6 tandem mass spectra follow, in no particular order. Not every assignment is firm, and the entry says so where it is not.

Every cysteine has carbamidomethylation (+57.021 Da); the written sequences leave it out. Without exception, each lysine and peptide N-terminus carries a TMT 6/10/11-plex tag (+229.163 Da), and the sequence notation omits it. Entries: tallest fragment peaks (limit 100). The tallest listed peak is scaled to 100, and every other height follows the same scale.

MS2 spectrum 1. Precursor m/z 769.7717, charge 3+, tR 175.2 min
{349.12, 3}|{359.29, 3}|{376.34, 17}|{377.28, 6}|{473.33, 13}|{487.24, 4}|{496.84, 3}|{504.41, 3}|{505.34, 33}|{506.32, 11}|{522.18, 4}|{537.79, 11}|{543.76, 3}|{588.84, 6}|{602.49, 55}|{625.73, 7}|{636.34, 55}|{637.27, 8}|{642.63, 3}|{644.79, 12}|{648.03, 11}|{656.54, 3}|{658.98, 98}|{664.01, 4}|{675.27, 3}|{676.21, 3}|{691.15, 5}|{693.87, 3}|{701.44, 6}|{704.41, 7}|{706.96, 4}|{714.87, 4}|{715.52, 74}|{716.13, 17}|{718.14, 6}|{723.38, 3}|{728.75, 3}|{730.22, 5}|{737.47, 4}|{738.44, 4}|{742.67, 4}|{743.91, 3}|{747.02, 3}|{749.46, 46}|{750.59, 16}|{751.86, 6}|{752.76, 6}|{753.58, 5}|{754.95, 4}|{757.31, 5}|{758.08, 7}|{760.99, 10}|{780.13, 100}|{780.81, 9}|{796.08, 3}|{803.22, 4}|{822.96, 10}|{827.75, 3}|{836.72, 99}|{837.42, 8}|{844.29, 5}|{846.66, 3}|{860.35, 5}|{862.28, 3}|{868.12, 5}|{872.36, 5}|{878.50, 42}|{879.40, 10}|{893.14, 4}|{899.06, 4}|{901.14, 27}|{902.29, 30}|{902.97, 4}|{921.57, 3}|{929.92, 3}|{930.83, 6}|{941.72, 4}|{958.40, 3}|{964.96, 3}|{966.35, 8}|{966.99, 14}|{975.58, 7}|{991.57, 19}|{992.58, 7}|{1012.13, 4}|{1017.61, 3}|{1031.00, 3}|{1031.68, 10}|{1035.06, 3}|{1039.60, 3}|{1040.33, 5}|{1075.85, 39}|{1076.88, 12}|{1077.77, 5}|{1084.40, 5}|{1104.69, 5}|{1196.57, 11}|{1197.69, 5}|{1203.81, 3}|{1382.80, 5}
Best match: QKTEEELLEIMEK
How sure: more likely than not, 70%
Competing matches: QKTEEEILEIMEK - less likely, 30%
Fragment assignments (top candidate):
780.13,b9++
836.72,b10++
658.98,b7++
715.52,b2 or b8++
636.34,y3
602.49,b6++
749.46,y4
878.50,y5
505.34,y2
902.29,b11++
991.57,y6
376.34,y1
750.59,y4 M+1
473.33,b4++
537.79,b5++
506.32,y2 M+1
879.40,y5 M+1
637.27,y3 M+1
992.58,y6 M+1
975.58,y12++
377.28,y1 M+1
1104.69,y7
1203.81,b6
359.29,y1-NH3

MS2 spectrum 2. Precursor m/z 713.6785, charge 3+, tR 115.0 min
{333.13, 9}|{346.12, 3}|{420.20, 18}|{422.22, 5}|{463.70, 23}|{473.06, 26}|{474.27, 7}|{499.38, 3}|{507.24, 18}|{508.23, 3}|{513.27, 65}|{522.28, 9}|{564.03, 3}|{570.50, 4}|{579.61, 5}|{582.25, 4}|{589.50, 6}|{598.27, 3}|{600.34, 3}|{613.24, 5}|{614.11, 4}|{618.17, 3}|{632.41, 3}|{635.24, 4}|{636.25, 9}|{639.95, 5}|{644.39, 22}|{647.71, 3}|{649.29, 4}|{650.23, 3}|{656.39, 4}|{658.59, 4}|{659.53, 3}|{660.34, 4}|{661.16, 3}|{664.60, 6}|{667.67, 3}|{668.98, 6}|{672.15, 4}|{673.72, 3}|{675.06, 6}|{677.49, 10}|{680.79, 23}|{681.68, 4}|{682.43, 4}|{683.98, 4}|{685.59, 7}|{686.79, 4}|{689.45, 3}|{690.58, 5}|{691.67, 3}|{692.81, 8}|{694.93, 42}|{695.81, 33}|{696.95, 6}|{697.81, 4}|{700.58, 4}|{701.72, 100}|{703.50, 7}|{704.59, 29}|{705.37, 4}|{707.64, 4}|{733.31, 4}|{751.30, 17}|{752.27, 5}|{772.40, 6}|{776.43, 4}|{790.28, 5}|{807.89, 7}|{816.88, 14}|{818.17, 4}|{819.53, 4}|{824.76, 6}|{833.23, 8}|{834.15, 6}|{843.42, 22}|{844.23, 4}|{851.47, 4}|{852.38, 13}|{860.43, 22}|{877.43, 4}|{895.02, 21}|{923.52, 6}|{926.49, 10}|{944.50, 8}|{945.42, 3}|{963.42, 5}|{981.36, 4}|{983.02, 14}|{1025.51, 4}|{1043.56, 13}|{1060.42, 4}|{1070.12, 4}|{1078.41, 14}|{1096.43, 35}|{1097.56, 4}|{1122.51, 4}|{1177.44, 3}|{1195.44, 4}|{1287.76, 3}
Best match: AETLAGATVDETDESSGTR
How sure: almost certain, 99%
Competing matches: n/a
Mods: only the fixed ones
Chemical formula: C83[13C]4H144N23[15N]O38
Explained intensity: 45%
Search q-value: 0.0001
Fragment assignments:
513.27,b3-H2O or b9-H2O++
694.93,b12++
1096.43,y10
843.42,b7
860.43,b15++
644.39,b4
895.02,b16-H2O++
507.24,y5
420.20,y4
751.30,y7
983.02,b18++
1078.41,y10-H2O
816.88,b14++
852.38,y8
1043.56,b9
926.49,b8-H2O
522.28,b9++
636.25,y6
333.13,y3
944.50,b8
772.40,b6
752.27,y7 M+1
981.36,y9
1195.44,y11
844.23,b7 M+1
733.31,y7-H2O
1097.56,y10 M+1
945.42,b8 M+1
598.27,y11++
508.23,y5 M+1

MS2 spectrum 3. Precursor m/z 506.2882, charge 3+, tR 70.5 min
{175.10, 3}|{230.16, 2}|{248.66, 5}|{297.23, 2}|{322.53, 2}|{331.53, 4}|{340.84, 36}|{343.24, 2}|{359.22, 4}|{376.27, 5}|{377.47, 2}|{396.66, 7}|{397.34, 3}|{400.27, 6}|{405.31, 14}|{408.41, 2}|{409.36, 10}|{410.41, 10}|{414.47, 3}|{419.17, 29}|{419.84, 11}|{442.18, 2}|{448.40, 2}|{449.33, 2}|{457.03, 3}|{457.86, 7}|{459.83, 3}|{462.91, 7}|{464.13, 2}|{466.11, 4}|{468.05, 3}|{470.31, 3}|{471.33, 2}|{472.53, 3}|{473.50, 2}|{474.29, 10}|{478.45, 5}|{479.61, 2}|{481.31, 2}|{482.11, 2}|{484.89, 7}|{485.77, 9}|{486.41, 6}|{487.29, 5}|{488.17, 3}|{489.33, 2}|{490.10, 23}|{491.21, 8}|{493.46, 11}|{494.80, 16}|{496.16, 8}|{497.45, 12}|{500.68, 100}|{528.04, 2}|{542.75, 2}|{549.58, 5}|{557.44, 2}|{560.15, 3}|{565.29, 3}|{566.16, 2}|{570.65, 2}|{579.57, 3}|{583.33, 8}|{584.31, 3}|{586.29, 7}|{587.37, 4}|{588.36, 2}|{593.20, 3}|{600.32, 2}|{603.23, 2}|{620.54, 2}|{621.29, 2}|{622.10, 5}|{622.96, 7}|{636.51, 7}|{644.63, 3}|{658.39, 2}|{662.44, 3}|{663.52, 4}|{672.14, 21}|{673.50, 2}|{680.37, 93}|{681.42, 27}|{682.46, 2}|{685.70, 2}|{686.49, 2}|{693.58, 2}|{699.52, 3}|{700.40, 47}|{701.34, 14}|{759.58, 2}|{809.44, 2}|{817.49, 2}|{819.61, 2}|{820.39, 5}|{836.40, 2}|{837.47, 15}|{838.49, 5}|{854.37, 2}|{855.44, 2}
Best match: LGSVNHPSHLAR
How sure: almost certain, 99%
Competing matches: n/a
Mods: only the fixed ones
Chemical formula: C63[13C]4H110N21[15N]O18
Explained intensity: 44%
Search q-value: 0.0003
Fragment assignments:
680.37,y6
700.40,b5
340.84,y6++
419.17,b6++
681.42,y6 M+1
672.14,b11++
837.47,b6
701.34,b5 M+1
409.36,y7++
496.16,y4
583.33,y5
586.29,b4
400.27,b2
838.49,b6 M+1
359.22,y3
175.10,y1
584.31,y5 M+1
565.29,y5-H2O
343.24,b1

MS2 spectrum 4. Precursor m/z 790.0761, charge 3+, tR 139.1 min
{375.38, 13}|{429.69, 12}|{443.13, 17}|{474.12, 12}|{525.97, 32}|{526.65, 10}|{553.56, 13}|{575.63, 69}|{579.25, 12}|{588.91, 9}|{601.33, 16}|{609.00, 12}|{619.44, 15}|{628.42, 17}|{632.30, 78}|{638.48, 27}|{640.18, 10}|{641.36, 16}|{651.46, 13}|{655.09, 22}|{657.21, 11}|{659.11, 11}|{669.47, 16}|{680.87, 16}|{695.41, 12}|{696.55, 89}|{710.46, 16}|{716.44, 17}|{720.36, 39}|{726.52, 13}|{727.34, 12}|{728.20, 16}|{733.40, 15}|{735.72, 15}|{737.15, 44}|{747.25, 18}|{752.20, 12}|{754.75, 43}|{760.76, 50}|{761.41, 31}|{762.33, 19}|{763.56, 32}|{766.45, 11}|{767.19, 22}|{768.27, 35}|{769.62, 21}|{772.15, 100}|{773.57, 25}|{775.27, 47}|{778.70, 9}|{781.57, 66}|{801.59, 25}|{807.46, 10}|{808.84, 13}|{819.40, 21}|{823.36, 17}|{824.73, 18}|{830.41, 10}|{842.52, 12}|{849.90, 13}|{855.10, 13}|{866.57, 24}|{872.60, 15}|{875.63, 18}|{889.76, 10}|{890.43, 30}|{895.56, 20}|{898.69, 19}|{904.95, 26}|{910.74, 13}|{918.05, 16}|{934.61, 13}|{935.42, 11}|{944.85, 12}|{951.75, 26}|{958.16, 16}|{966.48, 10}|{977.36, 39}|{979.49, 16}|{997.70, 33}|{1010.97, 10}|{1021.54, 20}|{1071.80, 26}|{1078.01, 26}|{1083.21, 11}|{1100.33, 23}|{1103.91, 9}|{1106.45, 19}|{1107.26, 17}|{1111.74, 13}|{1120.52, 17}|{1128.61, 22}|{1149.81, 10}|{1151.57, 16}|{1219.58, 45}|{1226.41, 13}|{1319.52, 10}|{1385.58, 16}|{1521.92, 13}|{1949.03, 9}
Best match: RLESTSFVIEEQTEDSIR
How sure: almost certain, 99%
Competing matches: n/a
Mods: only the fixed ones
Chemical formula: C98[13C]4H167N26[15N]O37
Explained intensity: 29%
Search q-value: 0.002
Fragment assignments:
696.55,b10++
632.30,b9++
575.63,b8++
760.76,b11++
1219.58,y10
720.36,y6
977.36,y8
997.70,b15++
525.97,b7++
866.57,b13-H2O++
1106.45,y9
875.63,b13++
628.42,b3
601.33,y5-H2O or y10-H2O++
733.40,y12++
619.44,y5
375.38,y3
1149.81,b8
830.41,y7-H2O

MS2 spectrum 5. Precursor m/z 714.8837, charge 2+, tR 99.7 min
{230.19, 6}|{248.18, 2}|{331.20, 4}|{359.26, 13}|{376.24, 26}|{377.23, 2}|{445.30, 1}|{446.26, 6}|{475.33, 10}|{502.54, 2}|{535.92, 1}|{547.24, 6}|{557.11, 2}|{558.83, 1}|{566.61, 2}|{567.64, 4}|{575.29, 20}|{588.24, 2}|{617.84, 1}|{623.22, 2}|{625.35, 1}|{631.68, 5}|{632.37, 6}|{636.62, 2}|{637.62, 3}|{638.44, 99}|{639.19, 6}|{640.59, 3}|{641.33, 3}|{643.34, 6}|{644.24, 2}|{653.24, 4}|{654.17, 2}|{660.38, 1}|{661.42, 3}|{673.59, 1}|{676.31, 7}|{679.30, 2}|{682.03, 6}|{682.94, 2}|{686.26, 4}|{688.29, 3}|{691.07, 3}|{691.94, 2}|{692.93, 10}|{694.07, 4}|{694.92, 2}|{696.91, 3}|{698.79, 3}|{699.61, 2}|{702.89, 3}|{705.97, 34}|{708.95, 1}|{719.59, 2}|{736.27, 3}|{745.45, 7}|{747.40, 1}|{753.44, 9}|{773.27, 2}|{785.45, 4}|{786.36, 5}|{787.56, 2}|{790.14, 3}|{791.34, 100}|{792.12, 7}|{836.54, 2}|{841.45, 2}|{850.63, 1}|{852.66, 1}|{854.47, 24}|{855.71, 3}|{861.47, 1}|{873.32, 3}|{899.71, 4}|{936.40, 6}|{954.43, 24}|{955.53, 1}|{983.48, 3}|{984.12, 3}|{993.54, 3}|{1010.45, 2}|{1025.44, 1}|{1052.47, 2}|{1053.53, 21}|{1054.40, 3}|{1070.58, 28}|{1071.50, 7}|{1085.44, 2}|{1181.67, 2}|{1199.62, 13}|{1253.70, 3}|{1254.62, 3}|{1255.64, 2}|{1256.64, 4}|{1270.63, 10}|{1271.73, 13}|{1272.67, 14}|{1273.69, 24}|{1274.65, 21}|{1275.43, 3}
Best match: ESETDYVK
How sure: almost certain, 99%
Competing matches: n/a
Mods: only the fixed ones
Chemical formula: C57[13C]8H103N11[15N]2O22
Explained intensity: 61%
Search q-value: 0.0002
Fragment assignments:
791.34,b5
638.44,y3
705.97,precursor-H2O++
1070.58,y7
376.24,y1
954.43,b6
854.47,y5
1053.53,b7
575.29,b3
359.26,b1
475.33,y2
753.44,y4
676.31,b4
1071.50,y7 M+1
936.40,b6-H2O
547.24,a3
446.26,b2
331.20,a1
983.48,y6
1054.40,b7 M+1
836.54,y5-H2O
773.27,b5-H2O
377.23,y1 M+1
955.53,b6 M+1

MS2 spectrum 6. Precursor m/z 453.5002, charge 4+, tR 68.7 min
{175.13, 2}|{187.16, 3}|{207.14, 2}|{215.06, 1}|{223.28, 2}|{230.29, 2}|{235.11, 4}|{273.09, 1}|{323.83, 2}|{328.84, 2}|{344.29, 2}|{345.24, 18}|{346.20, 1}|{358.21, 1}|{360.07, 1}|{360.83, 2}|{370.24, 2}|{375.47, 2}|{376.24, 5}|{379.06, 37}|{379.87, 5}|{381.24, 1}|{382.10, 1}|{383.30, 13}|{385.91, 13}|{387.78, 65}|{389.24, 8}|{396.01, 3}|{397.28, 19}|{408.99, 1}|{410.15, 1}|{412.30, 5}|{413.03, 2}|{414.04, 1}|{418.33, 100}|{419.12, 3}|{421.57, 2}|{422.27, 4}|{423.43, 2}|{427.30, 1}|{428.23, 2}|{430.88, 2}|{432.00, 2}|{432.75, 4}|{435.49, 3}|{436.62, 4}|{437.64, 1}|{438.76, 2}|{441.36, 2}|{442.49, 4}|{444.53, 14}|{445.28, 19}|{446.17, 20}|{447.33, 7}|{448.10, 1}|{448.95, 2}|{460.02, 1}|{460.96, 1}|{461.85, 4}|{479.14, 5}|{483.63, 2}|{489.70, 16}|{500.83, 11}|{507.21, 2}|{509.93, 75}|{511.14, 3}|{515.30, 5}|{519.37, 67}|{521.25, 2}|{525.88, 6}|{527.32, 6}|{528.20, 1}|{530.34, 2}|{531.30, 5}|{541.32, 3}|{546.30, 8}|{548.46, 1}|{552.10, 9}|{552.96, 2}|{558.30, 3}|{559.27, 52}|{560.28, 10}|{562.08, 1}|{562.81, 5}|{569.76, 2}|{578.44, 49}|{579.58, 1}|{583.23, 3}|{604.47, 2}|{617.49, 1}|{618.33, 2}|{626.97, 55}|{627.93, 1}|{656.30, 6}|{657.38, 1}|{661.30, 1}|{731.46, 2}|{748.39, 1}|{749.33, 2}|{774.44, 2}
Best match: DTLPHEDQGKGR
How sure: almost certain, 99%
Competing matches: n/a
Mods: only the fixed ones
Chemical formula: C71[13C]8H129N21[15N]2O25
Explained intensity: 70%
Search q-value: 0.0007
Fragment assignments:
418.33,a2 or y9+++
509.93,y7++
519.37,b7++
387.78,y5++
626.97,y9++
559.27,b3
578.44,y8++
446.17,b2
397.28,b5++
445.28,y6++
345.24,b1
489.70,y11+++
385.91,y8+++
500.83,y7-H2O++
560.28,b3 M+1
546.30,b11+++
447.33,b2 M+1
656.30,b4
531.30,a3
774.44,y5
657.38,b4 M+1

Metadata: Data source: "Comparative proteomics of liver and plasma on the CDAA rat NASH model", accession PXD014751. Source organism: Rattus norvegicus. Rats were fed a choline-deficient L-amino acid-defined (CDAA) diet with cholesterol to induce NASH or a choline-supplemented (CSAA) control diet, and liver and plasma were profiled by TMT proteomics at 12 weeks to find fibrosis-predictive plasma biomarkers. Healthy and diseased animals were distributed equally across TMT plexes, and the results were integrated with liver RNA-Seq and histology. Liver homogenised, or plasma depleted of six abundant proteins; SDS denaturation, TCEP/iodoacetamide, acetone precipitation, trypsin/LysC digest, TMT labelling, high-pH reversed-phase fractionation into 8 fractions; nanoLC C18 75 cm, Orbitrap Fusion Lumos SPS-MS3. Sample conditions: strain: Han Wistar (RjHan:WI); time: 12 weeks on diet; diet: CDAA and CSAA animals mixed in one TMT plex. The proteins were cleaved with trypsin. Measured on Orbitrap Fusion Lumos (CID). Fragments were measured at unit resolution, so match them within 0.5 m/z.